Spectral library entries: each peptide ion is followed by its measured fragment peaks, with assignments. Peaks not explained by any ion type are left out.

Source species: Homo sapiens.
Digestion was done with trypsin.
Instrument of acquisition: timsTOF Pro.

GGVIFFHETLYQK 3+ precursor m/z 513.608
m/z = 438.240 | intensity = 63 | label = y3
m/z = 459.738 | intensity = 93 | label = y7^2+
m/z = 533.280 | intensity = 57 | label = y8^2+
m/z = 652.370 | intensity = 63 | label = y5
m/z = 663.347 | intensity = 100 | label = y10^2+
m/z = 781.410 | intensity = 56 | label = y6
m/z = 918.470 | intensity = 52 | label = y7
Match probability: 99%

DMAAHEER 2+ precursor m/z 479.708
m/z = 219.081 | intensity = 6 | label = a2
m/z = 247.077 | intensity = 8 | label = b2
m/z = 280.142 | intensity = 8 | label = internal AAH
m/z = 285.636 | intensity = 16 | label = y4^2+
m/z = 304.161 | intensity = 14 | label = y2
m/z = 318.113 | intensity = 10 | label = b3
m/z = 321.156 | intensity = 10 | label = y5^2+
m/z = 356.673 | intensity = 11 | label = y6^2+
m/z = 409.185 | intensity = 8 | label = internal AAHE
m/z = 422.195 | intensity = 10 | label = y7^2+
m/z = 433.206 | intensity = 39 | label = y3
m/z = 553.240 | intensity = 22 | label = y4-NH3
m/z = 570.263 | intensity = 60 | label = y4
m/z = 624.272 | intensity = 11 | label = y5-NH3
m/z = 641.302 | intensity = 80 | label = y5
m/z = 695.313 | intensity = 14 | label = y6-NH3
m/z = 712.337 | intensity = 100 | label = y6
Match probability: 99%

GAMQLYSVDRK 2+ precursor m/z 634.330
m/z = 260.108 | intensity = 10 | label = b3
m/z = 303.216 | intensity = 10 | label = y2
m/z = 388.166 | intensity = 11 | label = b4
m/z = 401.219 | intensity = 8 | label = y3-NH3
m/z = 484.224 | intensity = 6 | label = b5-NH3
m/z = 501.246 | intensity = 8 | label = b5
m/z = 504.774 | intensity = 5 | label = y8^2+
m/z = 517.310 | intensity = 10 | label = y4
m/z = 570.299 | intensity = 11 | label = y9^2+
m/z = 570.800 | intensity = 11 | label = y9^2+ M+1
m/z = 604.343 | intensity = 74 | label = y5
m/z = 605.813 | intensity = 4 | label = y10^2+
m/z = 625.816 | intensity = 5 | label = precursor-NH3^2+
m/z = 750.369 | intensity = 9 | label = y6-NH3
m/z = 767.404 | intensity = 100 | label = y6
m/z = 863.463 | intensity = 6 | label = y7-NH3
m/z = 880.486 | intensity = 54 | label = y7
m/z = 991.525 | intensity = 20 | label = y8-NH3
m/z = 1008.545 | intensity = 32 | label = y8
m/z = 1121.534 | intensity = 4 | label = b10
m/z = 1139.583 | intensity = 5 | label = y9
Match probability: 99%

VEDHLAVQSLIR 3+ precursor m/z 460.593
m/z = 288.206 | intensity = 18 | label = y2
m/z = 366.176 | intensity = 23 | label = internal DHL
m/z = 401.287 | intensity = 37 | label = y3
m/z = 437.212 | intensity = 12 | label = internal DHLA
m/z = 453.210 | intensity = 10 | label = a4
m/z = 481.205 | intensity = 36 | label = b4
m/z = 488.321 | intensity = 87 | label = y4
m/z = 495.221 | intensity = 9 | label = internal EDHL
m/z = 566.292 | intensity = 9 | label = a5
m/z = 594.291 | intensity = 36 | label = b5
m/z = 598.368 | intensity = 8 | label = y5-H2O
m/z = 599.352 | intensity = 28 | label = y5-NH3
m/z = 616.378 | intensity = 72 | label = y5
m/z = 631.845 | intensity = 12 | label = y11-H2O^2+
m/z = 637.334 | intensity = 13 | label = a6
m/z = 640.852 | intensity = 8 | label = y11^2+
m/z = 665.326 | intensity = 100 | label = b6
m/z = 715.445 | intensity = 32 | label = y6
m/z = 736.403 | intensity = 9 | label = a7
m/z = 764.394 | intensity = 29 | label = b7
m/z = 768.477 | intensity = 6 | label = y7-H2O
m/z = 769.461 | intensity = 13 | label = y7-NH3
m/z = 786.485 | intensity = 18 | label = y7
m/z = 899.567 | intensity = 17 | label = y8
Match probability: 99%

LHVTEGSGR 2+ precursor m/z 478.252
m/z = 251.151 | intensity = 14 | label = b2
m/z = 350.219 | intensity = 6 | label = b3
m/z = 376.197 | intensity = 17 | label = y4
m/z = 412.706 | intensity = 9 | label = y8-H2O^2+
m/z = 421.715 | intensity = 23 | label = y8^2+
m/z = 469.241 | intensity = 4 | label = precursor-H2O^2+
m/z = 505.241 | intensity = 18 | label = y5
m/z = 588.275 | intensity = 10 | label = y6-H2O
m/z = 589.256 | intensity = 8 | label = y6-NH3
m/z = 606.286 | intensity = 81 | label = y6
m/z = 687.347 | intensity = 5 | label = y7-H2O
m/z = 688.325 | intensity = 4 | label = y7-NH3
m/z = 705.353 | intensity = 100 | label = y7
m/z = 842.406 | intensity = 7 | label = y8
Match probability: 99%

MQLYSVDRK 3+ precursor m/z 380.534
m/z = 303.215 | intensity = 6 | label = y2
m/z = 401.215 | intensity = 6 | label = y3-NH3
m/z = 418.246 | intensity = 33 | label = y3
m/z = 440.751 | intensity = 7 | label = y7^2+
m/z = 517.310 | intensity = 26 | label = y4
m/z = 519.230 | intensity = 10 | label = b4-NH3
m/z = 586.341 | intensity = 9 | label = y5-H2O
m/z = 587.316 | intensity = 10 | label = y5-NH3
m/z = 604.341 | intensity = 100 | label = y5
m/z = 623.290 | intensity = 6 | label = b5
m/z = 750.380 | intensity = 12 | label = y6-NH3
m/z = 767.405 | intensity = 63 | label = y6
m/z = 880.496 | intensity = 6 | label = y7
Match probability: 99%